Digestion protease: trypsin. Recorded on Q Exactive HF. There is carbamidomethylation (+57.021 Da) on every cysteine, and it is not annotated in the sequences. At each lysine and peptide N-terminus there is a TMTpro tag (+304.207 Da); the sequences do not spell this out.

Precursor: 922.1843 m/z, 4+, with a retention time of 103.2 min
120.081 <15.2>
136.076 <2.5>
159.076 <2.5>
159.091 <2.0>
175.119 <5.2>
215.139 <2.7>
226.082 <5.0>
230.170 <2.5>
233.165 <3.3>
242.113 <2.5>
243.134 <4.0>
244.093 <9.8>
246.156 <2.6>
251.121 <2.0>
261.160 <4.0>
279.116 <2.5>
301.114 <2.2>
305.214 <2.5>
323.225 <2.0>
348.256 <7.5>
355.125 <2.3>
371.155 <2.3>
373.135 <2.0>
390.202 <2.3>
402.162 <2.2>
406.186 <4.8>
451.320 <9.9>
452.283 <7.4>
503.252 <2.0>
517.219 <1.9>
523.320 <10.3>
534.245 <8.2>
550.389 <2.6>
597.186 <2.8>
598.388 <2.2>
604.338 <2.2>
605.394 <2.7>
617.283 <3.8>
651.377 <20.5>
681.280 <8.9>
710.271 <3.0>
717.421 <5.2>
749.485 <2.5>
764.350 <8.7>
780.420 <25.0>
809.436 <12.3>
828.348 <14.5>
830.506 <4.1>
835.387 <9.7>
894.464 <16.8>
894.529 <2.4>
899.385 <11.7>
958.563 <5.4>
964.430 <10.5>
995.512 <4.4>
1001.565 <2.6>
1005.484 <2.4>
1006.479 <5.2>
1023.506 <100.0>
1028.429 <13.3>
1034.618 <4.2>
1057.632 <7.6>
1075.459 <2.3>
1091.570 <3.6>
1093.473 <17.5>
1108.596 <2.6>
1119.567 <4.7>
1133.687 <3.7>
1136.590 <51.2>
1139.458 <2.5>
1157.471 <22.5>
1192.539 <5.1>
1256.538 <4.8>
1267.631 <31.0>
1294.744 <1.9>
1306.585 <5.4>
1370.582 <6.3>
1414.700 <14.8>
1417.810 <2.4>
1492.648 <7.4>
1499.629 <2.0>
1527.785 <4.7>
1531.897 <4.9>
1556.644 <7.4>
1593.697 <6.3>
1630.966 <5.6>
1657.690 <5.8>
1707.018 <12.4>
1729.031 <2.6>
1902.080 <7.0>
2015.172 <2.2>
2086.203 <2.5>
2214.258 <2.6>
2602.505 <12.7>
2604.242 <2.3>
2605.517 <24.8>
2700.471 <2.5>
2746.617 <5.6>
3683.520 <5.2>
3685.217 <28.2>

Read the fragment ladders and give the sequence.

In neutral form, the 4+ precursor at m/z 922.1843 has a mass of 3684.708 Da.

y ladder, starting at 19.018 for water plus a proton, read from the C-terminus:
y1 175.119: +156.101 = R
y2 246.156: +71.037 = A
y3 406.186: +160.030 = C(+57.02)
y4 534.245: +128.059 = Q
y5 681.280: +147.035 = M(+15.99)
y6 828.348: +147.068 = F
y7 899.385: +71.037 = A
y8 1028.429: +129.044 = E
y9 1157.471: +129.042 = E
y10 1256.538: +99.067 = V
y11 1370.582: +114.044 = N
y12 1499.629: +129.047 = E
y13 1556.644: +57.015 = G
y14 1657.690: +101.046 = T
Beyond the last y ion, up to the whole peptide (MH+): 2028.03 = a stretch that the mass alone does not identify

b series, N-terminal residue first, counted from a proton (1.007):
b1 452.283: +451.276 = F with the terminal +304.21
b2 523.320: +71.037 = A
b3 651.377: +128.057 = Q
b4 780.420: +129.043 = E
b5 894.464: +114.044 = N
b6 1023.506: +129.042 = E
b7 1136.590: +113.084 = L/I
b8 1267.631: +131.041 = M
b9 1414.700: +147.069 = F
b10 1527.785: +113.085 = L/I

Joining the ladders at b 1527.785 and y 1657.690: 501.25 = a stretch that the mass alone does not identify

The steps fix FAQENELMFL<gap 501.25>TGENVEEAFM[Oxidation]QCAR, where a mass stands for residues that they leave open. L = Leu or Ile.

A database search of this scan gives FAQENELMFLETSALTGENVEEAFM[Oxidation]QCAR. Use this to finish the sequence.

- ETSAL: calculated 501.243, observed 501.25
The whole peptide comes to 3684.707 Da, against 3684.708 measured.

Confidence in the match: almost certain, 99%
Peaks accounted for: immonium F (120.081) | int SA (159.076) | y1+ (175.119) | int LT (215.139) | int EN-H2O (226.082) | int FL-CO (233.165) | int EL (243.134) | int EN (244.093) | y2+ (246.156) | int MF-CO (251.121) | int FL (261.160) | int MF (279.116) | int GEN (301.114) | intact tag (305.214) | int ENE-H2O (355.125) | int ENE (373.135) | int FLE (390.202) | int TGEN (402.162) | y3+ (406.186) | b1+ (452.283) | y4-NH3+ (517.219) | b2+ (523.320) | y4+ (534.245) | y5-CH4SO+ (617.283) | b3+ (651.377) | y5+ (681.280) | y6-CH4SO+ (764.350) | b4+ (780.420) | y6+ (828.348) | y7-CH4SO+ (835.387) | b5+ (894.464) | y7+ (899.385) | y8-CH4SO+ (964.430) | a6+ (995.512) | b6-NH3+ (1006.479) | b6+ (1023.506) | y8+ (1028.429) | y9-CH4SO+ (1093.473) | a7+ (1108.596) | b7-NH3+ (1119.567) | b7+ (1136.590) | y9-H2O+ (1139.458) | y9+ (1157.471) | y10-CH4SO+ (1192.539) | y10+ (1256.538) | b8+ (1267.631) | y11-CH4SO+ (1306.585) | y11+ (1370.582) | b9+ (1414.700) | y13-CH4SO+ (1492.648) | y12+ (1499.629) | b10+ (1527.785) | y13+ (1556.644) | y14-CH4SO+ (1593.697) | y14+ (1657.690)